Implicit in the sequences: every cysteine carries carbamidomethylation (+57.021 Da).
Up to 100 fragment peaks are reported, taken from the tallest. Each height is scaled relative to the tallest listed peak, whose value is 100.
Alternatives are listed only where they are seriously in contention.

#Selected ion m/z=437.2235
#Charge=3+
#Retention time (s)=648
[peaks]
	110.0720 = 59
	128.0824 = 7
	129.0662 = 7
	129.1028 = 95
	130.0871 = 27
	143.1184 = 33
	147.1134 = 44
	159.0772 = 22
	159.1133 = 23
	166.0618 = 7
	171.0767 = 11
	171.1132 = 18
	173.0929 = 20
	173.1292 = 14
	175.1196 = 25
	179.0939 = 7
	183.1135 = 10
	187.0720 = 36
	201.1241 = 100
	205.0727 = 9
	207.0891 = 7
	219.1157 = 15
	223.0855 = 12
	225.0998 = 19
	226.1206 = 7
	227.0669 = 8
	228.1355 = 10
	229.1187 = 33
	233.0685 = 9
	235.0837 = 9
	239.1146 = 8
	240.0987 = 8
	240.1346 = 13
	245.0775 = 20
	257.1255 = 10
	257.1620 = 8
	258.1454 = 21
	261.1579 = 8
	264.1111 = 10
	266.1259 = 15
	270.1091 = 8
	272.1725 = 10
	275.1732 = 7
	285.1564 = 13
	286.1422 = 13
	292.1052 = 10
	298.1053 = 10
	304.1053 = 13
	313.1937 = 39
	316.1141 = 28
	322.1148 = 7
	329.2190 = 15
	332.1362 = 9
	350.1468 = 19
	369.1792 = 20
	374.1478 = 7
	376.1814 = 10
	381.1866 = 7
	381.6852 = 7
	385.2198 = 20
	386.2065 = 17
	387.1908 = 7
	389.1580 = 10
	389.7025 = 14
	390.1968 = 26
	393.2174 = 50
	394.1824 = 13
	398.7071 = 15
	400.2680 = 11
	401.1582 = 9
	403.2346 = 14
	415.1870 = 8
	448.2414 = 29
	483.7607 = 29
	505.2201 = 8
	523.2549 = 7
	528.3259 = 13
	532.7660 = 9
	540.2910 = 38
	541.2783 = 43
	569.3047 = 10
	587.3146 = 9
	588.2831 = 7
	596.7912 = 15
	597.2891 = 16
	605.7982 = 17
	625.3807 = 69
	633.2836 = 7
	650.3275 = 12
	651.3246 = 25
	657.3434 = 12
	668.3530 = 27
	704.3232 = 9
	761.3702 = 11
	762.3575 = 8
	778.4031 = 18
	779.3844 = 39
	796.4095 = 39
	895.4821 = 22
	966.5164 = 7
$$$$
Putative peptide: VQ[Deamidated]DAVQQHQQK (99%)
Chemical formula: C54H88N18O20
Calculated monoisotopic mass: 1308.6422 Da
Mass error: +4.9 ppm
Explained intensity: 50%
Bonds covered: 10 of 10
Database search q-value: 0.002
Protein match: ATPase family AAA domain-containing protein 3A (ATAD3A, Q9NVI7)
Order not fixed by the main ion series: none
Annotated peaks: 110.0720 (immonium H), 129.1028 (y1-H2O), 130.0871 (y1-NH3), 147.1134 (y1), 201.1241 (a2), 229.1187 (b2), 257.1620 (y2-H2O), 258.1454 (y2-NH3), 275.1732 (y2), 286.1422 (internal DAV), 316.1141 (internal Q[Deamidated]DA), 385.2198 (y3-H2O), 386.2065 (y3-NH3), 387.1908 (a4), 390.1968 (y6-NH3++), 394.1824 (internal QQH), 398.7071 (y6++), 403.2346 (y3), 415.1870 (b4), 448.2414 (y7++), 483.7607 (y8++), 523.2549 (y4-NH3), 532.7660 (y9-NH3++), 540.2910 (y4), 541.2783 (y9++), 596.7912 (y10-H2O++), 597.2891 (y10-NH3++), 605.7982 (y10++), 651.3246 (y5-NH3), 668.3530 (y5), 779.3844 (y6-NH3), 796.4095 (y6), 895.4821 (y7), 966.5164 (y8)

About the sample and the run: Sample organism: Homo sapiens. The sample was digested using trypsin. Spectra were acquired by HCD fragmentation; the instrument was Q Exactive.